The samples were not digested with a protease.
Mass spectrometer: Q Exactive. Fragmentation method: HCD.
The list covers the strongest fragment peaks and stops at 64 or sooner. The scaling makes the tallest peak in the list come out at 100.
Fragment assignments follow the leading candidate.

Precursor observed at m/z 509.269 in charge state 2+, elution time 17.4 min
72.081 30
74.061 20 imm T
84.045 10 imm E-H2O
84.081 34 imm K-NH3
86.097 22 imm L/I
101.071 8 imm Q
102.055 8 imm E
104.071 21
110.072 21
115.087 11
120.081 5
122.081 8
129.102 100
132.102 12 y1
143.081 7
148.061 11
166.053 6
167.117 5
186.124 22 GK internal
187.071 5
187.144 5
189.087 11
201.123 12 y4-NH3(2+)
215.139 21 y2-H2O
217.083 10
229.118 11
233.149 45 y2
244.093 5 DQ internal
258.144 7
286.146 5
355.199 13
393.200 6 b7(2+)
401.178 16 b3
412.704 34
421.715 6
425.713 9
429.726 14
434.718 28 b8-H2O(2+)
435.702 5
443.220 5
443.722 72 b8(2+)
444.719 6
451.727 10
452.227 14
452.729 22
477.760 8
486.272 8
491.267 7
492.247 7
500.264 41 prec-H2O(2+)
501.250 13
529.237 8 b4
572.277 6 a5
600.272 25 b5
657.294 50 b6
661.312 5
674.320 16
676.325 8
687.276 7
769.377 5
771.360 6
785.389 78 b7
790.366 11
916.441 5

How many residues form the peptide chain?
Residue count: 9.

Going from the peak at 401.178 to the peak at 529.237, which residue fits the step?
The spacing comes out at 128.059. That corresponds to glutamine (Q), residue mass 128.059.

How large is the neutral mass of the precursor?
Neutral mass = 2 × (m/z − 1.00728) = 1016.523 Da.

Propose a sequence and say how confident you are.
REDQAGKTL 99%

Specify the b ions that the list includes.
b3, b4, b5, b6, b7 and b8.

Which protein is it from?
Protein NLRC5 (NLRC5, Q86WI3), residues 1320 to 1328.